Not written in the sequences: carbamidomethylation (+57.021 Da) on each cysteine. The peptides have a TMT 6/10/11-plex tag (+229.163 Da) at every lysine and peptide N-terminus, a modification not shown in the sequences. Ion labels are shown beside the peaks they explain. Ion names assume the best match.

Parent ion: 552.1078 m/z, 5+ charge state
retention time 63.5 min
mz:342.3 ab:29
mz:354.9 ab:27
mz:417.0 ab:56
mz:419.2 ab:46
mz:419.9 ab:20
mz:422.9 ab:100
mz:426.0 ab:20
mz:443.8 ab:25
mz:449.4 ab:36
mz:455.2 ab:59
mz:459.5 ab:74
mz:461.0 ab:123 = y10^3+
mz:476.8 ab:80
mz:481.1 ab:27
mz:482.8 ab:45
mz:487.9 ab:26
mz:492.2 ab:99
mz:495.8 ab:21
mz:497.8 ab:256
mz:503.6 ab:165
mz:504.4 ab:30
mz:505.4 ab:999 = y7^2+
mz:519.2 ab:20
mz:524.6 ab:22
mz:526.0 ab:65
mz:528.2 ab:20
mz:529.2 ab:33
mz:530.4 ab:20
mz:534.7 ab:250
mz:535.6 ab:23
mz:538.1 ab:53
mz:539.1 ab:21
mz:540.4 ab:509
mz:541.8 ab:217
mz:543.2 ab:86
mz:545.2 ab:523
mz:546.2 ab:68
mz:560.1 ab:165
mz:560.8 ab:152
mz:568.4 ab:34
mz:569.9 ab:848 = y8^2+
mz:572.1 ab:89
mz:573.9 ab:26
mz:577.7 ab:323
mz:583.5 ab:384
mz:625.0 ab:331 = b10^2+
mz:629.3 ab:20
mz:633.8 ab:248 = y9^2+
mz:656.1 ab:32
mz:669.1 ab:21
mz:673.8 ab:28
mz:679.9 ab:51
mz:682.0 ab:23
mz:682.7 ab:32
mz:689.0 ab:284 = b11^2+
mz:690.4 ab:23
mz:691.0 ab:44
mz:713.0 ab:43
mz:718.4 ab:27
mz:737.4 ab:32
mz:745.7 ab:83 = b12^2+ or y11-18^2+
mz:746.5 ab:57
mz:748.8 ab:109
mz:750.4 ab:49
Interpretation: AVGLISHVLEQNQEGDAAYRK
ID confidence: 90%
Theoretical neutral mass: 2755.5023 Da
Precursor error: +0.1 ppm
Backbone bonds with an ion: 5 of 20
Protein's organism: Mus musculus
Order taken from the database: A1-E10, G15-K21

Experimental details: Material from Mus musculus was analysed. Digestion enzyme: trypsin. Precursor fragmentation: CID. Fragment masses are of low resolution, good to about 0.5 m/z.